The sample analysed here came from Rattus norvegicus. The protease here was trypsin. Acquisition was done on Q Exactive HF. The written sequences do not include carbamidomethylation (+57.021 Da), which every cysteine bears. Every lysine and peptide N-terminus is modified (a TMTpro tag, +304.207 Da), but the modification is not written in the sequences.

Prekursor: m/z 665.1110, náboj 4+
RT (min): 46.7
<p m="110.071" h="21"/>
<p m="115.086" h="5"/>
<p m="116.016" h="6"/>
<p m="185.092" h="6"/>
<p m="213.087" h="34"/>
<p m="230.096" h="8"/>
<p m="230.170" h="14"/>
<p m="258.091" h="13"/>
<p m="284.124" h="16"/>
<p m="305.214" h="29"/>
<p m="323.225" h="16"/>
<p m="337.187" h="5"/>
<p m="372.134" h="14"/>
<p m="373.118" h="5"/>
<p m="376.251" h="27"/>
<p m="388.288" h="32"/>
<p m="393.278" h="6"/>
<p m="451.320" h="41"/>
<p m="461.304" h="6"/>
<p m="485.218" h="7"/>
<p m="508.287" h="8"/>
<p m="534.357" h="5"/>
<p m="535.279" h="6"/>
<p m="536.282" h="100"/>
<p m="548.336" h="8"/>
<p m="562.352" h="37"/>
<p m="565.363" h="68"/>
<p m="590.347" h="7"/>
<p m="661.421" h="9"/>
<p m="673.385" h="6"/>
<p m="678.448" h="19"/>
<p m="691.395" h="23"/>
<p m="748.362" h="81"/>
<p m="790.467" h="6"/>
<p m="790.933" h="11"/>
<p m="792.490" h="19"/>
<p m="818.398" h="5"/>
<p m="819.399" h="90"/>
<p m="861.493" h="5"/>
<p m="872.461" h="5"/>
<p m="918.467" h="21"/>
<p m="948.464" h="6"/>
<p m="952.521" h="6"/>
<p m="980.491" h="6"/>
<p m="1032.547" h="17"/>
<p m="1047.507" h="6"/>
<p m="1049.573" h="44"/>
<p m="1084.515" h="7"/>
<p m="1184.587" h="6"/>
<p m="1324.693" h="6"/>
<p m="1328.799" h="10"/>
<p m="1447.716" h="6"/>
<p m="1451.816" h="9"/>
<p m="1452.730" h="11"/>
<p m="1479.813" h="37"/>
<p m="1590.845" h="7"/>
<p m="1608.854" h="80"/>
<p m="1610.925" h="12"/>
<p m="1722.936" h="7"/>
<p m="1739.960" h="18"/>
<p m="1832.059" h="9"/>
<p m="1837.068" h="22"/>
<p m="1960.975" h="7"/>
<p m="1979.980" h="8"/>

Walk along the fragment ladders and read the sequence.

The precursor ion (m/z 665.1110, charge 4+) has a neutral mass of 2656.415 Da.

y ladder (C-terminus first), start = water + proton (19.018):
y1 451.320: +432.302 = K(+304.21)
y2 565.363: +114.043 = N
y3 678.448: +113.085 = L/I
y4 792.490: +114.042 = N
y5 952.521: +160.031 = C(+57.02)
y6 1049.573: +97.052 = P
y8 1610.925: +561.352 = tentatively E + K(+304.21), order unknown
y9 1739.960: +129.035 = E
Gap from the last y ion to MH+: 917.46 = unidentified residues

Take a proton (1.007) as the start and read the b series from the N-terminus:
b1 376.251: +375.244 = A with the terminal +304.21
b2 536.282: +160.031 = C(+57.02)
b4 748.362: +212.080 = tentatively D + P, order unknown
b5 819.399: +71.037 = A
b6 918.467: +99.068 = V
b7 1047.507: +129.040 = E
b8 1479.813: +432.306 = K(+304.21)
b9 1608.854: +129.041 = E
b ion 1979.980: +371.126 = unidentified residues
Step from the last b ion to MH+ less water: 659.43 = unidentified residues

That gives AC[gap 212.080]AVEKEPCNLNK; these steps do not settle the rest. Each L may be isoleucine.

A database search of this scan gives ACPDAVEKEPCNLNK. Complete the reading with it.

The gap of 212.080 is PD, calculated 212.080.
The whole peptide comes to 2656.413 Da, against 2656.415 measured.

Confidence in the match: 99%
Fragment assignments: 536.282 -> b2 | 819.399 -> b5 | 748.362 -> b4 | 1608.854 -> b9 | 565.363 -> y2 | 1049.573 -> y6 | 451.320 -> y1 | 1479.813 -> b8 | 562.352 -> int EK | 213.087 -> int PD | 305.214 -> cleaved tag | 376.251 -> b1 | 691.395 -> int EKE | 918.467 -> b6 | 792.490 -> y4 | 678.448 -> y3 | 1739.960 -> y9 | 1032.547 -> y6-NH3 | 284.124 -> int PDA | 372.134 -> int PCN | 258.091 -> int CP | 1610.925 -> y8 | 661.421 -> y3-NH3 | 1451.816 -> a8 | 508.287 -> a2 | 230.096 -> int CP-CO | 1979.980 -> b12 | 548.336 -> y2-NH3 | 485.218 -> int PCNL | 1590.845 -> b9-H2O | 1722.936 -> y9-NH3 | 952.521 -> y5 | 790.467 -> int VEKE | 673.385 -> int EKE-H2O | 1047.507 -> b7 | 185.092 -> int PD-CO | 373.118 -> int CPD | 534.357 -> int EK-CO